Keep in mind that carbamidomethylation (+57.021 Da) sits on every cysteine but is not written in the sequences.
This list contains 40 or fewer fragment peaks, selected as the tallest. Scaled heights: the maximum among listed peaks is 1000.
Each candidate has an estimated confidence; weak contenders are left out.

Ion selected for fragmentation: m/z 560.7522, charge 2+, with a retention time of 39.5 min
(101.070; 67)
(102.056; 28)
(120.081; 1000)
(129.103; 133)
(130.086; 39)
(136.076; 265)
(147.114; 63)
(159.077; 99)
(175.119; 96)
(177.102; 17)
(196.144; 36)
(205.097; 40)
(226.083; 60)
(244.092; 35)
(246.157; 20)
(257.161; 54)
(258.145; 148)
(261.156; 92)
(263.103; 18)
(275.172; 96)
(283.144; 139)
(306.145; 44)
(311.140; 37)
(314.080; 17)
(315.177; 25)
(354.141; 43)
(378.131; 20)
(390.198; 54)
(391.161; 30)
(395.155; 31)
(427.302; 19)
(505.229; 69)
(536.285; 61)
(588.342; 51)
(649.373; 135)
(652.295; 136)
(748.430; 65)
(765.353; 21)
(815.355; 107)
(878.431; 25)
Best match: TGFYFDDQK
Probability correct: 99%
Elemental formula: C52H69N11O17 | Backbone bonds with an ion: 7 of 8 | From protein: methylaspartate ammonia-lyase (TPE_1176, S6A3L3) | Position in protein: 13-21 | Precursor neutral mass: 1119.490 Da
Assigned peaks: [(101.070, "immonium Q"), (120.081, "immonium F"), (129.103, "y1-H2O+"), (130.086, "y1-NH3+"), (136.076, "immonium Y"), (147.114, "y1+"), (159.077, "b2+"), (177.102, "internal-GF-CO"), (205.097, "internal-GF"), (244.092, "internal-DQ"), (257.161, "y2-H2O+"), (258.145, "y2-NH3+"), (263.103, "internal-FD"), (275.172, "y2+"), (283.144, "internal-FY-CO"), (306.145, "b3+"), (311.140, "internal-FY"), (378.131, "internal-FDD"), (390.198, "y3+"), (505.229, "y4+"), (652.295, "y5+"), (815.355, "y6+")]

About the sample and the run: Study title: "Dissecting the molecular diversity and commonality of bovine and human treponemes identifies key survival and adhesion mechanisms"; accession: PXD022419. Sample conditions: organism: Treponema pedis; material: cell pellet. Digest: trypsin. The spectra were recorded on Q Exactive.